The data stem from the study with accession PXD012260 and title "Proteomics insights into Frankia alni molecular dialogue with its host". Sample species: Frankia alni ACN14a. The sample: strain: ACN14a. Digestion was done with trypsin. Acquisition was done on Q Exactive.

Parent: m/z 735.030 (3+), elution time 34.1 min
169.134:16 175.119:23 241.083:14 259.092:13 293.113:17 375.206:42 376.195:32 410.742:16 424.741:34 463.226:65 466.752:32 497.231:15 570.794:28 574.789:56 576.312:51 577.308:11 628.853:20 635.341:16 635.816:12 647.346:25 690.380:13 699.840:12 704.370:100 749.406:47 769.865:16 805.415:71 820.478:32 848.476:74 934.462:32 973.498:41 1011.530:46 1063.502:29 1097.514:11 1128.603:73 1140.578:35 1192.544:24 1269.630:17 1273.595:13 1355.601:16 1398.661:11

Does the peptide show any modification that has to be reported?
No, none to report.

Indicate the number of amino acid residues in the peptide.
20 residues in total.

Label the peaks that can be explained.
175.12 y1
241.08 int EE-H2O
259.09 int EE
293.11 int YE
375.21 b6^2
376.20 y4
424.74 b7^2
463.23 y5
570.79 b9^2
576.31 y6
647.35 y7
699.84 b11^2
704.37 y8
749.41 b6
769.87 b13-H2O^2
805.42 y9
820.48 a7
848.48 b7
934.46 y10
1011.53 b8
1063.50 y11
1140.58 b9
1192.54 y12
1269.63 b10
1355.60 y13
1398.66 b11

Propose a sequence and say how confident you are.
- RHLVENVYEEETGALSGSGR - almost certain, 99%

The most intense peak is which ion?
m/z 704.370 = y8; the last 8 residues (GALSGSGR), charge 1+.

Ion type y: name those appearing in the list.
y1, y4, y5, y6, y7, y8, y9, y10, y11, y12 and y13.